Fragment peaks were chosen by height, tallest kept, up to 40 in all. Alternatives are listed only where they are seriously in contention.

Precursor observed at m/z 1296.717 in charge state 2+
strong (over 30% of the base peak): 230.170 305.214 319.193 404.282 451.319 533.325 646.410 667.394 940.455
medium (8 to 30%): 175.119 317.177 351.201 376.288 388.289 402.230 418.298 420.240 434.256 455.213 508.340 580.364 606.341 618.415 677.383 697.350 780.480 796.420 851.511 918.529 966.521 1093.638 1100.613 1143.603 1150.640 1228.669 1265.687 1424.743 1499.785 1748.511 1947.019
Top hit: (+304.21)-VELPLEDQVGDLEALSEK(+304.21) (confidence 99%)
Mods: a TMTpro tag on the N-terminus and a TMTpro tag on K18 | Monoisotopic mass: 2591.4191 Da | Bond coverage: 12 of 17 | From protein: A-kinase anchor protein 12 (Akap12, Q9WTQ5) | Protein's organism: Mus musculus
Annotation: 533.33 = b2+, 646.41 = b3+, 451.32 = y1+, 404.28 = b1+, 305.21 = intact tag, 667.39 = y3+, 780.48 = y4+, 1265.69 = y9+, 851.51 = y5+, 376.29 = a1+, 618.42 = a3+, 580.36 = y2+, 1093.64 = y7+, 1947.02 = y15+, 1228.67 = b8+, 1100.61 = b7+, 1499.79 = b11+, 455.21 = int(PLED)

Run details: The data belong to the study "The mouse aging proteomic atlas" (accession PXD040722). organism=Mus musculus. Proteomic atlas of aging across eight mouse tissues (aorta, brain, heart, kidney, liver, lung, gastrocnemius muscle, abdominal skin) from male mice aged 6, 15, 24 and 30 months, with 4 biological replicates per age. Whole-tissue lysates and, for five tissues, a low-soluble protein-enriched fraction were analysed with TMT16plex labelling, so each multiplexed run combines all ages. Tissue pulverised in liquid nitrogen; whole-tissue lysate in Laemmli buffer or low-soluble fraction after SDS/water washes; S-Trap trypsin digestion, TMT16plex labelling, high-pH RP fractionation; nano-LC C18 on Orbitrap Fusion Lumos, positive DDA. Experimental condition: strain: C57BL/6J; genotype: wild type; mixed in run: ages 6, 15, 24 and 30 months. Digested with trypsin. Measured on Orbitrap Fusion Lumos.